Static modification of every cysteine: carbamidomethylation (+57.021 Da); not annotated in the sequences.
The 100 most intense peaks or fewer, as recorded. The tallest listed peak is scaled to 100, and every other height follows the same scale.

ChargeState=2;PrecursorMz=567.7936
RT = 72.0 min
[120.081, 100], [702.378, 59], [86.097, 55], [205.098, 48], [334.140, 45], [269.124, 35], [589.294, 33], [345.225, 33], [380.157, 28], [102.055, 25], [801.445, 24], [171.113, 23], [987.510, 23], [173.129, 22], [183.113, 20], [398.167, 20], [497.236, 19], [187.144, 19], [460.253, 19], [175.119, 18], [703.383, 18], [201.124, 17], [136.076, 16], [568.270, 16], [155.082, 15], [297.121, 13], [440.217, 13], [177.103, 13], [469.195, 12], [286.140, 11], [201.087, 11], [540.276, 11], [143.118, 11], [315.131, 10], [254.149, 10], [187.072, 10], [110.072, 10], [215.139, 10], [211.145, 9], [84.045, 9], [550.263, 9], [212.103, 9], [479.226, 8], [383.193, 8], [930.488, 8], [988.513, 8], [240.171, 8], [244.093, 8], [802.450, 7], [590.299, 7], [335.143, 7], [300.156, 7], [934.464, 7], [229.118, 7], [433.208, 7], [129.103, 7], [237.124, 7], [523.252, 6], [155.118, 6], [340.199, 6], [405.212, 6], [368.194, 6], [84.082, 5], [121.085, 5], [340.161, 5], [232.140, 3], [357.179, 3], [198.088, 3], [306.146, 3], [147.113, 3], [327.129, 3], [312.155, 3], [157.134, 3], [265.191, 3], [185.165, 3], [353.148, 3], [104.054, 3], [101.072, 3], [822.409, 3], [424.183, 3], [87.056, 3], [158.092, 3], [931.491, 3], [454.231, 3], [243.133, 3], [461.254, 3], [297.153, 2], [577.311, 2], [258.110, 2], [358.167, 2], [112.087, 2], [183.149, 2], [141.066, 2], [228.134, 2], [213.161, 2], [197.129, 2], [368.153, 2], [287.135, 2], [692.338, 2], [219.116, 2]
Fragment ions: 120.081 immonium F, 702.378 y6, 86.097 immonium L/I, 205.098 b2, 334.140 b3, 589.294 y5, 345.225 y3, 102.055 immonium E, 801.445 y7, 171.113 internal LG, 987.510 y9, 460.253 y4, 175.119 y1, 703.383 y6+i, 201.124 internal EV-CO, 177.103 a2, 286.140 internal GEV, 143.118 internal LG-CO, 187.072 internal GE, 215.139 internal LE-CO, 84.045 immonium E-H2O, 930.488 y8, 988.513 y9+i, 802.450 y7+i, 590.299 y5+i, 335.143 b3+i, 229.118 internal EV, 433.208 b4, 405.212 a4, 121.085 immonium F+i, 232.140 y2, 306.146 a3, 185.165 internal VL-CO, 158.092 y1-NH3, 931.491 y8+i, 243.133 internal LE, 461.254 y4+i, 112.087 immonium R-NH3, 213.161 internal VL
Candidate peptides: {"FGEVLEDLGR": "high"}
Formula: C50H79N13O17; Explained intensity: 58%; Species: Paracoccus denitrificans; Precursor neutral mass: 1133.573 Da; Order not shown by the fragments: none

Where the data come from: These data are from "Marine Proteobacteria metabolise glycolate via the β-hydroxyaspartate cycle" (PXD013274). This one is from Paracoccus denitrificans PD1222. The sample: strain: PD1222; material: cells; time: mid-exponential phase; extract: SDS lysate, tryptic peptides (SP3). The proteins had been digested by trypsin. Recorded on Q Exactive.